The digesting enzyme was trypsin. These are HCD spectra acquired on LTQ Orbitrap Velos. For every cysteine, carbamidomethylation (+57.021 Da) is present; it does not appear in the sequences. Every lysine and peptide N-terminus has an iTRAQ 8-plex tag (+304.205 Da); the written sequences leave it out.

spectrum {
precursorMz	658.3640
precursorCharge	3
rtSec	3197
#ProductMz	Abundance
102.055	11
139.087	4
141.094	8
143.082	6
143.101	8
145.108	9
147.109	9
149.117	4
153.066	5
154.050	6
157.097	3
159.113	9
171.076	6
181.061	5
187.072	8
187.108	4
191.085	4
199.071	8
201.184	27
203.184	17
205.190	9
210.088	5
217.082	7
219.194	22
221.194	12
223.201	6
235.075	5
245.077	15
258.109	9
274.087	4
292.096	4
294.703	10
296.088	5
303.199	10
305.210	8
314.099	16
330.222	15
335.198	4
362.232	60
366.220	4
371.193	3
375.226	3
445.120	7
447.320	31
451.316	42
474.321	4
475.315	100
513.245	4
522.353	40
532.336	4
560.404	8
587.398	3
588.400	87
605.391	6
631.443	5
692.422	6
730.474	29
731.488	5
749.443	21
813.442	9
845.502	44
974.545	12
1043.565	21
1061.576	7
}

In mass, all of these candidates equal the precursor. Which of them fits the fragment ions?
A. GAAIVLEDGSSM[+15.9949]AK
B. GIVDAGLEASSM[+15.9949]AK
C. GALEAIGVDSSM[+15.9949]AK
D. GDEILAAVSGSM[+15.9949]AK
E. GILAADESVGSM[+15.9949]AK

E, i.e. GILAADESVGSM[+15.9949]AK. Matched b and y ion counts: 4 for A, 6 for B, 4 for C, 6 for D and 11 for E.

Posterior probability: 99%
Explained peaks: immonium E = 102.055; int(AA) = 143.082; int(VG) = 157.097; int(SV-CO) = 159.113; int(AD) = 187.072; int(SV) = 187.108; int(ES-H2O) = 199.071; int(ES) = 217.082; int(SM[+15.9949]) = 235.075; int(DE) = 245.077; int(AAD) = 258.109; int(GSM[+15.9949]-H2O) = 274.087; int(GSM[+15.9949]) = 292.096; y3-CH4SO 2+ = 303.199; tag ion = 305.210; y3 2+ = 335.198; b1 = 362.232; int(LAAD) = 371.193; a2 = 447.320; y1 = 451.316; b2 = 475.315; y2 = 522.353; a3 = 560.404; b3 = 588.400; y3-CH4SO = 605.391; y4-CH4SO = 692.422; b5 = 730.474; b5 isotope = 731.488; y5-CH4SO = 749.443; y5 = 813.442; b6 = 845.502; b7 = 974.545; b8-H2O = 1043.565; b8 = 1061.576